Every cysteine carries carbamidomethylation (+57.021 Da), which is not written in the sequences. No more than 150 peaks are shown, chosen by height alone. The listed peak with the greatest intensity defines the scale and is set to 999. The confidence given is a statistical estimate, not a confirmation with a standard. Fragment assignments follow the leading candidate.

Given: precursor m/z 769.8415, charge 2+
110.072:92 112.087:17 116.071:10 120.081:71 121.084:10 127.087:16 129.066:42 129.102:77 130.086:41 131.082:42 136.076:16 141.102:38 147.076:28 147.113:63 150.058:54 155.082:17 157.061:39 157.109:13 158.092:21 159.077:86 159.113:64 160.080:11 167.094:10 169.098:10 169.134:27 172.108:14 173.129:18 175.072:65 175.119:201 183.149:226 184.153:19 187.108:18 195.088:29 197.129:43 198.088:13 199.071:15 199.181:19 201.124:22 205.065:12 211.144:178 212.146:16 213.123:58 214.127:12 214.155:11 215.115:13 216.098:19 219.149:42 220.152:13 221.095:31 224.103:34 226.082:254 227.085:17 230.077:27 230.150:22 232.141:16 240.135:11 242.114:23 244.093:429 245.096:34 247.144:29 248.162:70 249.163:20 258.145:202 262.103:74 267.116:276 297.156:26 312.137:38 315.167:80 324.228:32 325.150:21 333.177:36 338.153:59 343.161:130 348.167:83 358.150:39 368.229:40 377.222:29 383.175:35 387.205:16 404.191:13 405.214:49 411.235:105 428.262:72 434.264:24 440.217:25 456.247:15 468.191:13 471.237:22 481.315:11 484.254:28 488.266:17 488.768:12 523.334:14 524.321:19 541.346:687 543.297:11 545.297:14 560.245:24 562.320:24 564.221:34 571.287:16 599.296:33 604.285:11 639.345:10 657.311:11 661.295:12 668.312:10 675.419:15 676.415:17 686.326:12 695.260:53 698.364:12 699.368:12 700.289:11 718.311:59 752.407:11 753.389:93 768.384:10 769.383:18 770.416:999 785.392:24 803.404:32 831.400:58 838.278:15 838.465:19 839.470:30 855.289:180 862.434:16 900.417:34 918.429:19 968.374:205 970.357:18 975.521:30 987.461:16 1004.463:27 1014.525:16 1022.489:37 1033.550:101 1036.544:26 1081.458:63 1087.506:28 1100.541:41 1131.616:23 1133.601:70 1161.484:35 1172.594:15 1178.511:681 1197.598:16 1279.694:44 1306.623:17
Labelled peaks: y1 +R (175.119), y3 +ND (404.191), y4 +C (564.221), y5 +M (695.260), y6 +C (855.289), y7 +I (968.374), y8 +I (1081.458), y9 +P (1178.511), b2 +SS (175.072), b3 +S (262.103), y1-H2O (157.109), y1-NH3 (158.092), y9-NH3 (1161.484), b2-H2O (157.061), b3-H2O (244.093), b4-H2O (343.161), b5-H2O (440.217), a2 (147.076), int PII (324.228), int IIC (387.205), immonium R-NH3 (112.087), b3-H2O isotope (245.096)
Candidate: SSSVPIICMCNDR (confidence 0.99)
Modified residues: only the fixed ones; Calculated monoisotopic mass: 1537.6687 Da; Explained intensity: 27%

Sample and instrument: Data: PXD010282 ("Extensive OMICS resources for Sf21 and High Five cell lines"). Species in the dataset: Spodoptera frugiperda and Trichoplusia ni. Experimental condition: strain: Sf21; material: cells; extract: tryptic peptides, high pH reversed-phase prefractionated; method: MaxQuant Andromeda peak list, HCD FTMS. Peptides were produced with trypsin as the protease. Note that fragments of known charge are reported as if singly charged.